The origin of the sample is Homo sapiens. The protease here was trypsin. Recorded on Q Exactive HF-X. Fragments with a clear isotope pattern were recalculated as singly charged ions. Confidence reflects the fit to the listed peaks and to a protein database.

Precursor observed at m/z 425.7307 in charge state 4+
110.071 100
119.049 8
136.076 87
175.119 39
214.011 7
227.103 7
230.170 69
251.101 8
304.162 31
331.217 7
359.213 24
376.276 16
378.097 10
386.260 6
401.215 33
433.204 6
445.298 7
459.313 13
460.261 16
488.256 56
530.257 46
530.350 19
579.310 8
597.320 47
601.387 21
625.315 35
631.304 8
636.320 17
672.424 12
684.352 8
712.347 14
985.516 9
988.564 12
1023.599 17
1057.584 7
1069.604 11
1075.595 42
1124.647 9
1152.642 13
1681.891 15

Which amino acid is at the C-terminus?
Arginine, written R.

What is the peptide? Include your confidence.
[TMT6plex]-EEHSK[TMT6plex]TPEER
Reliability: 0.99
Competing matches: n/a

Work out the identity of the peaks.
175.12 = y1; 304.16 = y2; 433.20 = y3; 530.26 = y4; 631.30 = y5; 988.56 = y6; 1075.60 = y7; 359.21 = b1; 488.26 = b2; 625.32 = b3; 712.35 = b4; 1069.60 = b5; 1057.58 = y7-H2O; 1152.64 = b6-H2O; 331.22 = a1; 460.26 = a2; 597.32 = a3; 684.35 = a4; 227.10 = int PE; 445.30 = int SK[TMT6plex]; 459.31 = int K[TMT6plex]T; 110.07 = imm(H); 230.17 = tag ion

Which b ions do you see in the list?
b1, b2, b3, b4 and b5.

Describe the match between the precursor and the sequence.
A theoretical m/z of 425.7308 puts the error at -0.3 ppm.

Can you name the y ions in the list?
y1, y2, y3, y4, y5, y6 and y7.